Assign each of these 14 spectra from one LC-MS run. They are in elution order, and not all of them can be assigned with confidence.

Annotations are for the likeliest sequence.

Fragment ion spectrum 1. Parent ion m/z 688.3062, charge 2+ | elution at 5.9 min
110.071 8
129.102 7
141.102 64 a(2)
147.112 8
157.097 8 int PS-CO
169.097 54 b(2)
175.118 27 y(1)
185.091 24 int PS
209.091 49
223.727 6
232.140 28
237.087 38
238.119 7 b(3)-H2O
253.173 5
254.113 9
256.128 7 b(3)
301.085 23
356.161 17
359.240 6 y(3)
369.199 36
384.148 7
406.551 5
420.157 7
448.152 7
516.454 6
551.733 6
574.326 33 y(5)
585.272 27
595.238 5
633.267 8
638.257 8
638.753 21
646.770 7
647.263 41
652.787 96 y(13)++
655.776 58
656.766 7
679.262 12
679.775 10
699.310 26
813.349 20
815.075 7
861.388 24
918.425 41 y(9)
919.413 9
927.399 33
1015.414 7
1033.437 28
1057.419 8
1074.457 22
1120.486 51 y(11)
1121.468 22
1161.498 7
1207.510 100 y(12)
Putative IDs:
  APSSS(fo)GGDDSQALR | 85%
Chemical formula: C53H86N18O25 | Theoretical neutral mass: 1374.6012 Da | Protein's organism: Dictyostelium discoideum | Residues the ladder does not order: S4-S5, G6-D9, S10-Q11, A12-L13

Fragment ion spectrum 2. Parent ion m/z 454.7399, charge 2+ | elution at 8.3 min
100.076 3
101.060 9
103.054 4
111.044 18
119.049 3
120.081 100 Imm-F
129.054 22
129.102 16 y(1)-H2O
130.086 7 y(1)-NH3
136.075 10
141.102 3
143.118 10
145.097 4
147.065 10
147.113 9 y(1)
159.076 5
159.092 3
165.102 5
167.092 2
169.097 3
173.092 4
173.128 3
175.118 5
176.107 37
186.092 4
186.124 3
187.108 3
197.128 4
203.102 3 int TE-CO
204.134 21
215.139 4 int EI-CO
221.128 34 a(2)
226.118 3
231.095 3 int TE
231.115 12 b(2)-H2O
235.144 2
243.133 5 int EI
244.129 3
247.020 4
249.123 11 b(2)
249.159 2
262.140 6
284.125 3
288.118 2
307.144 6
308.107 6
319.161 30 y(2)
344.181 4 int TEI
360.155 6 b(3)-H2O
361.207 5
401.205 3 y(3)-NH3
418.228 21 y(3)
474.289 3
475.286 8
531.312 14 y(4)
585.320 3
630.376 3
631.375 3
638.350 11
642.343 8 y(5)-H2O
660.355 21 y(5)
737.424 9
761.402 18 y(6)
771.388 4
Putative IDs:
  FTEIVD(cam)K | 60%

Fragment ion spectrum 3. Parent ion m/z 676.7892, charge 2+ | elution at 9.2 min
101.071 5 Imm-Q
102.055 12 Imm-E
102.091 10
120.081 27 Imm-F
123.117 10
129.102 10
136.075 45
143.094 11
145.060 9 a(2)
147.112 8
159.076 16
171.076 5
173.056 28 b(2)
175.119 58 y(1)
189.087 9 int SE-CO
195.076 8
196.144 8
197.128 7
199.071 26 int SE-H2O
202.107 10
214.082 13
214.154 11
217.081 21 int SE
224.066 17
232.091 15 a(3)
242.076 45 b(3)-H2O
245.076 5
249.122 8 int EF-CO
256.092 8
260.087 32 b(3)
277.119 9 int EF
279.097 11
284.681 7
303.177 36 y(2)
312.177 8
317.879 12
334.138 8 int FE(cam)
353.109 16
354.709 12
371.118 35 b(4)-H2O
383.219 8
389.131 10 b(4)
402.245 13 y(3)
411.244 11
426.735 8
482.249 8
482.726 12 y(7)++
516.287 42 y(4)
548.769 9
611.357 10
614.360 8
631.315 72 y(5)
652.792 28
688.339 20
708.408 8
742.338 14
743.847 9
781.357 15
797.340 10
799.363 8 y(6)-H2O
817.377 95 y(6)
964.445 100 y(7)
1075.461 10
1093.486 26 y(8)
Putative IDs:
  DGSEFE(cam)DNVQR | 55%
  DGSEFED(cam)NVQR | 20%
Localization is not certain.

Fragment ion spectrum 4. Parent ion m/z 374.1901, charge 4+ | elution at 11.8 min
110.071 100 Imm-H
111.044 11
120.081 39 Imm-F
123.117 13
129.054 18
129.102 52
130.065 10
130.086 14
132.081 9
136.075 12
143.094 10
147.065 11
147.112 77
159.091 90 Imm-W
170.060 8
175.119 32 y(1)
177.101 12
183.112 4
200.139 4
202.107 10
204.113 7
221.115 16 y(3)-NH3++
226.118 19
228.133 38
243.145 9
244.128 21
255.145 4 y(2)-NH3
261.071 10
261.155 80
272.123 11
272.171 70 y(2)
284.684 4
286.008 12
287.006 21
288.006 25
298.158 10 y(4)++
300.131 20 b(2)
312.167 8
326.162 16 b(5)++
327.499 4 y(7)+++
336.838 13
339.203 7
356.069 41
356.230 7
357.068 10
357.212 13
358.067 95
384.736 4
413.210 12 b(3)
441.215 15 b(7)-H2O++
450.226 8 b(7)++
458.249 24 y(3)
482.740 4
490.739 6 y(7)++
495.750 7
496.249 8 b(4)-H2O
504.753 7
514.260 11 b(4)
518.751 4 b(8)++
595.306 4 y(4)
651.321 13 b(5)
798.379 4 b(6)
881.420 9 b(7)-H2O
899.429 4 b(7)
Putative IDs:
  (fo)-RDLTHFTHWPR | 35%

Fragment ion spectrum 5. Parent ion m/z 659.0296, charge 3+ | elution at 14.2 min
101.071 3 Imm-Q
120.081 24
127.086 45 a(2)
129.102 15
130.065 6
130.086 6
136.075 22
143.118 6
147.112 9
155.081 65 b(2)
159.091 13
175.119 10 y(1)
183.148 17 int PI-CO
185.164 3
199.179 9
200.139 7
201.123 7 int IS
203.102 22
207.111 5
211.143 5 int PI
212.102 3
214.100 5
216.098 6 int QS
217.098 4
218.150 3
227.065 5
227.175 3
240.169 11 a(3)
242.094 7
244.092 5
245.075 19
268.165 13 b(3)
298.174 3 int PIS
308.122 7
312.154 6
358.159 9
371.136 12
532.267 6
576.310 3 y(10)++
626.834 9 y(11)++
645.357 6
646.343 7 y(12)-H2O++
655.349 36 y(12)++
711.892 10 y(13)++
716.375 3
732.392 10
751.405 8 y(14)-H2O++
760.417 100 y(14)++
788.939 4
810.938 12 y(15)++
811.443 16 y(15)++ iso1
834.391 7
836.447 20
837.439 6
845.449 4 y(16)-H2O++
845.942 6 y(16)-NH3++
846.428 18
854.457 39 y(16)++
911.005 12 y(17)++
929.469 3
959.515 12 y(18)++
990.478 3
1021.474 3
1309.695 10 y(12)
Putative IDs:
  GPISTPIGTGH(cam)QSLNLGLR | 60%

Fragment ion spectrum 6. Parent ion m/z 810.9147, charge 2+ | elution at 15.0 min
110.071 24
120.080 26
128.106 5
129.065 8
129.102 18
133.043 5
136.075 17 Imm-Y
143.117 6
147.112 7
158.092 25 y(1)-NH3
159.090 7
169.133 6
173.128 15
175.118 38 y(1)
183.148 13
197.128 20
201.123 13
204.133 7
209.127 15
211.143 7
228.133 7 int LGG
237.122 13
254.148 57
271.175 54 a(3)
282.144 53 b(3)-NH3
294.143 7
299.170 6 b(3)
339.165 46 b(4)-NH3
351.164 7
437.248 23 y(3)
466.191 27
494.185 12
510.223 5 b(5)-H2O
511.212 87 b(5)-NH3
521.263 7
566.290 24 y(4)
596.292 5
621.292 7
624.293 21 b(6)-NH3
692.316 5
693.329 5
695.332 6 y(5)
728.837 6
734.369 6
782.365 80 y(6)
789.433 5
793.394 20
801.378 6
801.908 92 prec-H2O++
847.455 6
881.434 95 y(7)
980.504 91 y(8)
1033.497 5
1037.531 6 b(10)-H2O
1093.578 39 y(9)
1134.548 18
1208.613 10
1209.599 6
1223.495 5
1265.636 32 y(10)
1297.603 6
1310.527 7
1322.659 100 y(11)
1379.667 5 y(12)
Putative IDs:
  QLGGD(cam)IVVSEEYVR | 65%

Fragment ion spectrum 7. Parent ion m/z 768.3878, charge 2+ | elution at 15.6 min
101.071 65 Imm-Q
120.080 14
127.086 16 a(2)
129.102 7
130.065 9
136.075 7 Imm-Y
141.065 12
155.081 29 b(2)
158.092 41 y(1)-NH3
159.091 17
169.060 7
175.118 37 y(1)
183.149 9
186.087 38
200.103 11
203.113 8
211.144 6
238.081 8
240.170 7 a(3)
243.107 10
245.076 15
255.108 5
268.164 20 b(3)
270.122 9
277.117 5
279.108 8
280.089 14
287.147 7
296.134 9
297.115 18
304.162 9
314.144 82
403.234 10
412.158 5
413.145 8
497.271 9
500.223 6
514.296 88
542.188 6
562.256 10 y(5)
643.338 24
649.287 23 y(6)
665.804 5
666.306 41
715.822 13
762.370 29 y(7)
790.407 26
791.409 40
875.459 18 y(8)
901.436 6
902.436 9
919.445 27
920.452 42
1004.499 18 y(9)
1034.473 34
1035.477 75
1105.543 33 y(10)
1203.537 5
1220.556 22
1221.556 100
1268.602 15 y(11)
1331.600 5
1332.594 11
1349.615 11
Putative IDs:
  GPLYTEILSGS(fo)QSR | 45%
  GPLYTEILSGSQS(fo)R | 40%
Localization is not certain.
Protein's organism: Dictyostelium discoideum

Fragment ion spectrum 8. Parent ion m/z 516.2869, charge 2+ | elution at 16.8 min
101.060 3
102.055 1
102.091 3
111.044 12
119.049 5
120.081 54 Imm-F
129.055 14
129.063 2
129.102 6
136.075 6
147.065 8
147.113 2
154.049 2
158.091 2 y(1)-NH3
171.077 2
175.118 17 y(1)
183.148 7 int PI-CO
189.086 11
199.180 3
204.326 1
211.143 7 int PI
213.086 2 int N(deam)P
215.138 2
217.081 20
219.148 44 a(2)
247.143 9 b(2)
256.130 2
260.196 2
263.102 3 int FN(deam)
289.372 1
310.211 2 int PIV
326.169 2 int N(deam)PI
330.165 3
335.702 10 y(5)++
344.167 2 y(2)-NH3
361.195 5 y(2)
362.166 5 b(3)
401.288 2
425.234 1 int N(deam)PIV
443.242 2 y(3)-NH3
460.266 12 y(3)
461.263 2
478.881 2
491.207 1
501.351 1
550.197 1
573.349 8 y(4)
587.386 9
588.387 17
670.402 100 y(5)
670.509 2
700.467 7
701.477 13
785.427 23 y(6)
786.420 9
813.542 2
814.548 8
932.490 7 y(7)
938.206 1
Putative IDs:
  VFN(deam)PIVWR | 99%
Chemical formula: C51H74N12O11 | Theoretical neutral mass: 1030.5600 Da | Protein's organism: Dictyostelium discoideum | Residues the ladder does not order: none

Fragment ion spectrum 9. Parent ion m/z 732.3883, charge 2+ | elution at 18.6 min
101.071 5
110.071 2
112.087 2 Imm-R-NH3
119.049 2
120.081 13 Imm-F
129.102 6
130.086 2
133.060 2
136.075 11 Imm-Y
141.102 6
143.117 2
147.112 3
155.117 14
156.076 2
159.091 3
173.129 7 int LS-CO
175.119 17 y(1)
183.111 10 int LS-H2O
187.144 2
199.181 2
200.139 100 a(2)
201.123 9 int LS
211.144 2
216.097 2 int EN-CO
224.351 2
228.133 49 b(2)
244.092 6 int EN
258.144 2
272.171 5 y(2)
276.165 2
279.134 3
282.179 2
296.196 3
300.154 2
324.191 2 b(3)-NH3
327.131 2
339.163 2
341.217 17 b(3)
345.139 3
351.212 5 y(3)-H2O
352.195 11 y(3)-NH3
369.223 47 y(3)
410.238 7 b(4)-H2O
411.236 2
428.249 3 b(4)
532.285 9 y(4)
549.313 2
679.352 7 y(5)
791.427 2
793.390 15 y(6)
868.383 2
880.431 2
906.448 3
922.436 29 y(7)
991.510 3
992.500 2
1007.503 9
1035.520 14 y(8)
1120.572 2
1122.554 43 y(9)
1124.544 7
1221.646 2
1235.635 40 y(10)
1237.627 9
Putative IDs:
  NILSIENFYPPR as its M+1 isotope | 99%
Chemical formula: C68H103N17O19 | Theoretical neutral mass: 1461.7616 Da | Protein's organism: Dictyostelium discoideum | Residues the ladder does not order: N1-I2

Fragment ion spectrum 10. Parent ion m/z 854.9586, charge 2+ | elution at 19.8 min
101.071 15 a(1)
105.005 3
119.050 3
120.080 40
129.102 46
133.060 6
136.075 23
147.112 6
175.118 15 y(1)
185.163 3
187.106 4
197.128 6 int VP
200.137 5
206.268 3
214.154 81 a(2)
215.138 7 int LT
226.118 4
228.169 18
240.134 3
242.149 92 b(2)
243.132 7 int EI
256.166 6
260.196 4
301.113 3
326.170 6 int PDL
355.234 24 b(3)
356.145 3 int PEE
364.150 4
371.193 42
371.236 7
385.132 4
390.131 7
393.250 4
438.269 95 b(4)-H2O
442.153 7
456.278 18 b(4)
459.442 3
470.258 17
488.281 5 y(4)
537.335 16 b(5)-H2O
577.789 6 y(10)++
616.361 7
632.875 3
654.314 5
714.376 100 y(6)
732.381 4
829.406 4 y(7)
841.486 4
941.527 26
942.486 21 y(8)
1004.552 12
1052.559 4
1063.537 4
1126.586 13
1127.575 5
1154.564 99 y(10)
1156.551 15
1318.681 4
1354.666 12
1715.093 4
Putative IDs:
  (cam)-ALLTVPDLDPEEIAR | 70%

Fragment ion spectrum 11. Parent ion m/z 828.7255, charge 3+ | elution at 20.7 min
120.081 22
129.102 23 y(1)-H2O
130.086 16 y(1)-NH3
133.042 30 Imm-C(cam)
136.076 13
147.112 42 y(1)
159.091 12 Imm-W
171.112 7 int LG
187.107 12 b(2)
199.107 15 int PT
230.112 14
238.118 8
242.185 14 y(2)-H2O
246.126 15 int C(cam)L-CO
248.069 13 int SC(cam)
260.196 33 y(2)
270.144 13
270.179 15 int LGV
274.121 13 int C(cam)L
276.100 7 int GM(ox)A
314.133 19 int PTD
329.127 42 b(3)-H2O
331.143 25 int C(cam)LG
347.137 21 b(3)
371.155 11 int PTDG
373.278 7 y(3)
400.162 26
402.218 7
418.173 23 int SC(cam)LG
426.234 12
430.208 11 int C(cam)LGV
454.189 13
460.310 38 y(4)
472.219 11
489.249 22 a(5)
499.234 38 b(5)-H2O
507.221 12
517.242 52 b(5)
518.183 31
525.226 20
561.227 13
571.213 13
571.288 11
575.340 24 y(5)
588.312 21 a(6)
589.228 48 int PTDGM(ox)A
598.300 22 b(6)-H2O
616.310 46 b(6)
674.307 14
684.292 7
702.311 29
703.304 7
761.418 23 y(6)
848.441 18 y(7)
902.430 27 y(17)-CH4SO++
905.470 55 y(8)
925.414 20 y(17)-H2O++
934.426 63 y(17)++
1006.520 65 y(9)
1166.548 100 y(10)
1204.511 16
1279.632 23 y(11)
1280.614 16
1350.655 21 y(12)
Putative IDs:
  VSC(cam)LGVPTDGM(ox)ALC(cam)TGSWDSLLK as its M+1 isotope | 99%
Chemical formula: C105H171N27O36S3 | Theoretical neutral mass: 2482.1542 Da | Protein's organism: Dictyostelium discoideum | Residues the ladder does not order: V1-S2, L4-G5, P7-M11

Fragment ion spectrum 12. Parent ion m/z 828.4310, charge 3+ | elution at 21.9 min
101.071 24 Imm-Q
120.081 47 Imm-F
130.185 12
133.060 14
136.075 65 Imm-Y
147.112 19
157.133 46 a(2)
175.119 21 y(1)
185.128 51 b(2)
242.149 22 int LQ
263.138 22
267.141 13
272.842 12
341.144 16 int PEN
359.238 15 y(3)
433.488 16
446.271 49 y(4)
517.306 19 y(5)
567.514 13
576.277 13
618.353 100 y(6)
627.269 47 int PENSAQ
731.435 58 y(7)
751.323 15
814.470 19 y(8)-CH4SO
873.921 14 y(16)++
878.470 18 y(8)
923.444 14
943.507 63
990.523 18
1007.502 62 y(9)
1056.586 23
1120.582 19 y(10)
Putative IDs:
  AILQFYPENSAQIEM(ox)ITASALR as its M+1 isotope | 98%
Chemical formula: C110H176N28O35S | Theoretical neutral mass: 2481.2574 Da | Protein's organism: Dictyostelium discoideum | Residues the ladder does not order: A1-I2, L3-Y6, P7-Q12, A20-L21

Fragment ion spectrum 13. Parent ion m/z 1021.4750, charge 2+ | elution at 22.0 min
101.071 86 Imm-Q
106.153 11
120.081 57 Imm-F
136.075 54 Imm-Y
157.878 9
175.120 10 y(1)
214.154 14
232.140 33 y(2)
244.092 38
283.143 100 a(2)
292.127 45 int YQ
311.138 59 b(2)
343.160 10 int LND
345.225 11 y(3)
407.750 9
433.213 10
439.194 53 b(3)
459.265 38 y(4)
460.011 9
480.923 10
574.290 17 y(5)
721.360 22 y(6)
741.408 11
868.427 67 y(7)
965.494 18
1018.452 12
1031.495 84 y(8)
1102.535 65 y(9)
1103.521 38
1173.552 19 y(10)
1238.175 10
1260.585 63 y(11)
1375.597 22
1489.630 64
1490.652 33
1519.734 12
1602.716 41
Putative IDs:
  FYQLNDSAAYFFDNIGR as its M+1 isotope | 75%
  FYQLN(deam)DSAAYFFDNIGR | 25%
The 1 Da shift has two readings: isotope or deamidation.
Protein's organism: Dictyostelium discoideum

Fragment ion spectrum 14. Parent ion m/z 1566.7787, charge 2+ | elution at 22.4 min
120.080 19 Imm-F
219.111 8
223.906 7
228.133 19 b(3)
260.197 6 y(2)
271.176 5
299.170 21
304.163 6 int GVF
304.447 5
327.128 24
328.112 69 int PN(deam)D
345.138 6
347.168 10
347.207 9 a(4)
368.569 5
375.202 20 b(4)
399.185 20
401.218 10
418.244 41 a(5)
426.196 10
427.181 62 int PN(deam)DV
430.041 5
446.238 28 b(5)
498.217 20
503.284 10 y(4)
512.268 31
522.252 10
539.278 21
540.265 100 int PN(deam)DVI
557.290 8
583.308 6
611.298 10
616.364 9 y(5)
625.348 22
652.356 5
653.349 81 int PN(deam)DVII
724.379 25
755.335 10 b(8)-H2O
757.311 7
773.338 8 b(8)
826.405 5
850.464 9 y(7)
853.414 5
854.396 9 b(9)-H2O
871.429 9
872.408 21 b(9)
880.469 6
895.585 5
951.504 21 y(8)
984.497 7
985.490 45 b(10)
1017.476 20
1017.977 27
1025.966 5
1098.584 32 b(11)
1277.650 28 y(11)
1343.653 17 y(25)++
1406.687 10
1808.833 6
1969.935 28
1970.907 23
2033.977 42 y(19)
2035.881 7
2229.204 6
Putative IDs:
  AGVFAPN(deam)DVIIPAGPTGM(ox)EPTQTSFLQDLK as its M+1 isotope | 90%
Chemical formula: C140H219N33O46S | Theoretical neutral mass: 3130.5533 Da | Protein's organism: Dictyostelium discoideum | Residues the ladder does not order: A1-V3, P6-D8, P12-E19, P20-Q22, S24-F25, Q27-D28, L29-K30

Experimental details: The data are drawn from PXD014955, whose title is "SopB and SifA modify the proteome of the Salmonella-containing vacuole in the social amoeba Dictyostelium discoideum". Species in the dataset: Dictyostelium discoideum and Salmonella enterica subsp. enterica serovar Typhimurium str. 14028S. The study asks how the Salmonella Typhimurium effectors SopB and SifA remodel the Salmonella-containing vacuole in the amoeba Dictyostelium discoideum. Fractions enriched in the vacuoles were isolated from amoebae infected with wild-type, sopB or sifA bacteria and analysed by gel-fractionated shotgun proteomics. Protein cleavage by trypsin. Spectra were acquired by HCD fragmentation; the instrument was Q Exactive.